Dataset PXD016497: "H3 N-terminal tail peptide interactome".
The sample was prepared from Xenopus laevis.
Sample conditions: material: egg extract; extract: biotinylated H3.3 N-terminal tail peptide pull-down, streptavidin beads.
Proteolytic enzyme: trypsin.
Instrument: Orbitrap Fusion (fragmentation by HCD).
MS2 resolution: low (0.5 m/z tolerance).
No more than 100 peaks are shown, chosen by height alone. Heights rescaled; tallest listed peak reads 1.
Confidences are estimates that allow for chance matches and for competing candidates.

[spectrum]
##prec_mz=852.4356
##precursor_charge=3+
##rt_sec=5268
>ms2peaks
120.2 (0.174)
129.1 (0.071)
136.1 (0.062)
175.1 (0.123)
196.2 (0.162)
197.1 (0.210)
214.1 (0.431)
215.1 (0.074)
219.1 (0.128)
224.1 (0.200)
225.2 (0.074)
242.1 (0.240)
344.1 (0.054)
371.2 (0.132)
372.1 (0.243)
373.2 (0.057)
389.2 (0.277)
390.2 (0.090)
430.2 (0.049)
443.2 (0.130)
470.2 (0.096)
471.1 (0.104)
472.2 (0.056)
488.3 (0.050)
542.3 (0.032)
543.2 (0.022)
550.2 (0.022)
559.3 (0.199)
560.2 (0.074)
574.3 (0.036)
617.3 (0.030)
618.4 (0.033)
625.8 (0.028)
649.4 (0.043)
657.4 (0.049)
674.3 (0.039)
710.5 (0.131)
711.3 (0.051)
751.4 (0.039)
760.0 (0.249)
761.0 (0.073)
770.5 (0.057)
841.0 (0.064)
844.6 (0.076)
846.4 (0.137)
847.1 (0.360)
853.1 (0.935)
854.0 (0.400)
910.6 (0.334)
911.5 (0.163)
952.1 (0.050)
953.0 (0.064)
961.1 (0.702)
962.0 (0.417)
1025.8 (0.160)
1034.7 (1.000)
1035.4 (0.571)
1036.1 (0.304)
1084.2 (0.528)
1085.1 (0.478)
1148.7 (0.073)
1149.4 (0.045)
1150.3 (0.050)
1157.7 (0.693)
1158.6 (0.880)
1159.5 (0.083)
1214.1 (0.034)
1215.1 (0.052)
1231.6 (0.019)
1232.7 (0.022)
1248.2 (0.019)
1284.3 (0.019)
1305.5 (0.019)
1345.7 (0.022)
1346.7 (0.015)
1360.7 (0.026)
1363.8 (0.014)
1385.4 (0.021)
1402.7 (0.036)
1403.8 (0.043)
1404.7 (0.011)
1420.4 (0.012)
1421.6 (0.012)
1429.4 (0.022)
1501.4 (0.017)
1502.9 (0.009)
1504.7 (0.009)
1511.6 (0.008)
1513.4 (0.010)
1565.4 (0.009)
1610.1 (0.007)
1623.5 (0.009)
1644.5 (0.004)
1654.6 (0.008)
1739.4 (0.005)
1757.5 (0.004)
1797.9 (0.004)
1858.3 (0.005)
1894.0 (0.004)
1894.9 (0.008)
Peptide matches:
1. QLFVFTDGEVGNTNFVIDEVRR: confident
Modifications: none | Mass error: +1.3 ppm | Intensity explained: 51% | Bonds covered: 14 of 21 | Protein's organism: Xenopus laevis | Stretches of unproven order: D7-G8, G11-T13, N14-I17, V20-R21
Peak labels:
175.1 y1 +R
430.2 y3 +VR
559.3 y4 +E
674.3 y5 +D
574.3 y9++
710.5 y12++ +GNT
760.0 y13++ +V
550.2 y14+++ +E
910.6 y16++ +DG
961.1 y17++ +T
1034.7 y18++ +F
1084.2 y19++ +V
1157.7 y20++ +F
1214.1 y21++ +L
242.1 b2 +QL
389.2 b3 +F
488.3 b4 +V
542.3 y4-NH3
657.4 y5-NH3
770.5 y6-NH3
1345.7 y11-NH3
1402.7 y12-NH3
952.1 y17-H2O++
1148.7 y20-H2O++
224.1 b2-H2O
371.2 b3-H2O
372.1 b3-NH3
470.2 b4-H2O
471.1 b4-NH3
617.3 b5-H2O
618.4 b5-NH3
214.1 a2
1025.8 y18-H2O++ or y18-NH3++
846.4 precursor-H2O+++
120.2 imm. F
373.2 b3-NH3 isotope
390.2 b3 isotope
560.2 y4 isotope
1346.7 y11-NH3 isotope